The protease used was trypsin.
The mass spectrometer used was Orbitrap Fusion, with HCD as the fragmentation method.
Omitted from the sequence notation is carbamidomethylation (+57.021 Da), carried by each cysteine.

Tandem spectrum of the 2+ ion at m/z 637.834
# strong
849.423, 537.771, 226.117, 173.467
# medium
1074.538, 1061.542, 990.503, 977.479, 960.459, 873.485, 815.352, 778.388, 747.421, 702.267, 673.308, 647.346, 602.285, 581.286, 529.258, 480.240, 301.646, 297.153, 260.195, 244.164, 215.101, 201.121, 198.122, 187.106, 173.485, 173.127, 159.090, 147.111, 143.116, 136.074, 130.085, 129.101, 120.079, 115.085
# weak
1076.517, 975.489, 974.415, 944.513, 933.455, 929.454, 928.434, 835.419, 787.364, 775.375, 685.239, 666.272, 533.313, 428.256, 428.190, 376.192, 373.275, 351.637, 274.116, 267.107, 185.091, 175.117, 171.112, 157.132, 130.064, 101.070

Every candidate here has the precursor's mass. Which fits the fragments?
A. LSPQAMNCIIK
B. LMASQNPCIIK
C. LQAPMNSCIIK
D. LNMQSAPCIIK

Select A (LSPQAMNCIIK). Ion matches (b and y): 12 for A, 5 for B, 5 for C and 5 for D.

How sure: high, 99%
Annotated peaks: 147.111 [y(1)], 260.195 [y(2)], 373.275 [y(3)], 533.313 [y(4)], 647.346 [y(5)], 778.388 [y(6)], 849.423 [y(7)], 977.479 [y(8)], 1074.538 [y(9)], 537.771 [y(9)++], 581.286 [y(10)++], 201.121 [b(2)], 129.101 [y(1)-H2O], 130.085 [y(1)-NH3], 960.459 [y(8)-NH3], 529.258 [y(9)-NH3++], 480.240 [b(5)-NH3], 173.127 [a(2)], 185.091 [SP internal], 198.122 [PQ-CO internal], 226.117 [PQ internal], 297.153 [PQA internal], 428.190 [PQAM internal], 702.267 [PQAMNC internal], 101.070 [Q immonium]